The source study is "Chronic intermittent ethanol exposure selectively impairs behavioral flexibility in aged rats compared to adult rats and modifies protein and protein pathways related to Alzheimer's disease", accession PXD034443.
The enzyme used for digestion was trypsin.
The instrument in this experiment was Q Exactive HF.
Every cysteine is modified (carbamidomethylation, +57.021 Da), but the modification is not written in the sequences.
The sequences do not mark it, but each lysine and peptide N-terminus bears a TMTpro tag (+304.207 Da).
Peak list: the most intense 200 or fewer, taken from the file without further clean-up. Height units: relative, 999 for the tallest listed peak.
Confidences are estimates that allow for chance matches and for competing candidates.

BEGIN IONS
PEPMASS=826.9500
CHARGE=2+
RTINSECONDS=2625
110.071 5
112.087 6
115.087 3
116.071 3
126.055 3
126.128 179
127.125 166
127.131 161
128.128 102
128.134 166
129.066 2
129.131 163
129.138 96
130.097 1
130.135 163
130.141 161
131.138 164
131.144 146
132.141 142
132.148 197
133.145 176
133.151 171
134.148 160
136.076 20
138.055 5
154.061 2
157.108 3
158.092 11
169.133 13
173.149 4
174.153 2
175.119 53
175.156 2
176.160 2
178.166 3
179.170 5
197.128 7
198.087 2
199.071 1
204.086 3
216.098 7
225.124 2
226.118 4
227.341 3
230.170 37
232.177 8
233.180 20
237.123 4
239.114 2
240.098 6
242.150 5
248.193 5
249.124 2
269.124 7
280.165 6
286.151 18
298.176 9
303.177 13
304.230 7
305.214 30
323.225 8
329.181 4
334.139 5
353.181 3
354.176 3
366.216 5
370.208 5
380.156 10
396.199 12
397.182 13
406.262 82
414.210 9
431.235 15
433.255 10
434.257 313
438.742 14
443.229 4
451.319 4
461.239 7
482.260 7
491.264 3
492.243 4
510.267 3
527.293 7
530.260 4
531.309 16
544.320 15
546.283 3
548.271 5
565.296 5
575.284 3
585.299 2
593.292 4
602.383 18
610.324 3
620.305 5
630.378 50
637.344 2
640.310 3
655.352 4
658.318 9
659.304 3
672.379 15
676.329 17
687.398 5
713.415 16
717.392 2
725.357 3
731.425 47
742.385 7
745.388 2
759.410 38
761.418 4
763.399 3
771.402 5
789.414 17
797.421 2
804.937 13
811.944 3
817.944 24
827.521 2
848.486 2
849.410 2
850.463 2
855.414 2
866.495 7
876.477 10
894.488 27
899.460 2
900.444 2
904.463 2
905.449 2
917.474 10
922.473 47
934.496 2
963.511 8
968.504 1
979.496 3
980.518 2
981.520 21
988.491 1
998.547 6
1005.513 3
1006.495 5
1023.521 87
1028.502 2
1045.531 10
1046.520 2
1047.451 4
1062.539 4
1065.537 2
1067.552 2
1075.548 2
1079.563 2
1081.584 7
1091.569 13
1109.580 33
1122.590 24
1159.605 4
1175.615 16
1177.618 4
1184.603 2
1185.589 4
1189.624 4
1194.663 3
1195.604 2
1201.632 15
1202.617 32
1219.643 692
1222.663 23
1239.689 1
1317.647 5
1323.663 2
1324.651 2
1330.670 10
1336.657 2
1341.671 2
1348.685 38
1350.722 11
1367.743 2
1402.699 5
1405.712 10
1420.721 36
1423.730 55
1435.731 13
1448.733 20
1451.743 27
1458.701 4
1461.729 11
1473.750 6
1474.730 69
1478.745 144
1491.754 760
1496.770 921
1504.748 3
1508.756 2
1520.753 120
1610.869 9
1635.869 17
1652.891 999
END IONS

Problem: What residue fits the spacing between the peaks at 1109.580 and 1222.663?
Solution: Spacing 113.083 -> leucine or isoleucine (L/I), residue mass 113.084.

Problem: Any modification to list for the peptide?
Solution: No, there is none to report.

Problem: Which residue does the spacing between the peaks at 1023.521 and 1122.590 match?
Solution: Observed difference: 99.069. Matching residue: valine (V). Residue mass: 99.068.

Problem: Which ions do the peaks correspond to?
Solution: 175.119 y_1 +R; 303.177 y_2 +Q; 431.235 y_3 +Q; 544.320 y_4 +L; 672.379 y_5 +Q; 759.410 y_6 +S; 922.473 y_7 +Y; 1023.521 y_8 +T; 1122.590 y_9 +V; 1219.643 y_10 +P; 610.324 y_10^2; 434.257 b_1 +E; 531.309 b_2 +P; 630.378 b_3 +V; 731.425 b_4 +T; 894.488 b_5 +Y; 981.520 b_6 +S; 1109.580 b_7 +Q; 1222.663 b_8 +L; 1350.722 b_9 +Q; 157.108 y_1-H2O; 158.092 y_1-NH3; 286.151 y_2-NH3; 414.210 y_3-NH3; 527.293 y_4-NH3; 655.352 y_5-NH3; 742.385 y_6-NH3; 904.463 y_7-H2O; 905.449 y_7-NH3; 1005.513 y_8-H2O; 1006.495 y_8-NH3; 1201.632 y_10-H2O; 1202.617 y_10-NH3; 713.415 b_4-H2O; 876.477 b_5-H2O; 963.511 b_6-H2O; 1091.569 b_7-H2O; 406.262 a_1; 602.383 a_3; 866.495 a_5; 1081.584 a_7; 1194.663 a_8; 817.944 precursor-H2O^2; 1652.891 precursor; 280.165 internal PVT-H2O; 298.176 internal PVT; 329.181 internal SQL; 370.208 internal QLQ; 461.239 internal PVTY; 492.243 internal YSQL; 548.271 internal PVTYS; 676.329 internal PVTYSQ; 112.087 immonium R-NH3; 136.076 immonium Y; 305.214 intact tag; 126.128 reporter; 127.125 reporter; 127.131 reporter; 128.128 reporter; 128.134 reporter; 129.131 reporter; 129.138 reporter; 130.135 reporter; 130.141 reporter; 131.138 reporter; 131.144 reporter; 132.141 reporter; 132.148 reporter; 133.145 reporter; 133.151 reporter; 134.148 reporter

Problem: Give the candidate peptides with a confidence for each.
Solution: EPVTYSQLQQR [99%]

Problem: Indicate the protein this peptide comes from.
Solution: Plectin (Plec, P30427), residues 3328 to 3338 (other genes whose proteins hold it: 1).

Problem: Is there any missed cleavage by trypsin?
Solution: Missed cleavages: none.

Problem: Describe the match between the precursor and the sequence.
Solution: Theoretical m/z 826.9500; mass error 0.0 ppm.

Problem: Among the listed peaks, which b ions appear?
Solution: b1, b2, b3, b4, b5, b6, b7, b8 and b9.